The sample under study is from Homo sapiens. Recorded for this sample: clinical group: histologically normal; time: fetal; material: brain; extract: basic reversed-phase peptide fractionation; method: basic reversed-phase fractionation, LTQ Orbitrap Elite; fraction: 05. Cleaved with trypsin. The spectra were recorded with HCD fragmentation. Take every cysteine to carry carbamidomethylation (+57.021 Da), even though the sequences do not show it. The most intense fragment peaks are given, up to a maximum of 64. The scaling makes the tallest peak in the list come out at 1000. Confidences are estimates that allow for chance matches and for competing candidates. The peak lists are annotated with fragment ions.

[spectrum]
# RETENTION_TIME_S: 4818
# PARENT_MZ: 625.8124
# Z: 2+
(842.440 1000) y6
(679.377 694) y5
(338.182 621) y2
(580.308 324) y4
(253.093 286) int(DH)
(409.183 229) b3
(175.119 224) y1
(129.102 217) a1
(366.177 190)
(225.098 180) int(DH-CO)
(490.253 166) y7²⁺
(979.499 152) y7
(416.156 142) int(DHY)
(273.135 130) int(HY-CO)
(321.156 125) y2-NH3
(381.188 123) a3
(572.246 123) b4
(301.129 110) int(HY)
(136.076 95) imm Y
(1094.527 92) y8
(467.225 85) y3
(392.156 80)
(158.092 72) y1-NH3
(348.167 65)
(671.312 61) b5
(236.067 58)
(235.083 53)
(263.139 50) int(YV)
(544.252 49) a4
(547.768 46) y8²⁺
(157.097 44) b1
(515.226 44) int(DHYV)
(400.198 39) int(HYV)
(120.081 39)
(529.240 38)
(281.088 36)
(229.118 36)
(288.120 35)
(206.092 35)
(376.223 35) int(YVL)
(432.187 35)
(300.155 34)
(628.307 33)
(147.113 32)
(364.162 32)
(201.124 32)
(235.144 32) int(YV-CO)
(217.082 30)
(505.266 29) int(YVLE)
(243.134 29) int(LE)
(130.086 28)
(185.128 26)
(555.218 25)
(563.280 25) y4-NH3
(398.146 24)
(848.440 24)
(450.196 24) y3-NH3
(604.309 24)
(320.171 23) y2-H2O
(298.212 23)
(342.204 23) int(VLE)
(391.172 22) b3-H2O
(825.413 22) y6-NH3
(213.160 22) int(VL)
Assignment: [Carbamyl]-IDHYVLEYR, secure, 99%
PTMs: carbamylation on the N-terminus
Precursor error: +0.9 ppm
Matched intensity: 84%
Bond coverage: 8 of 8
Protein match: Fibronectin type III and SPRY domain-containing protein 1 (FSD1, Q9BTV5)
Protein positions: 195-203
Organism: Homo sapiens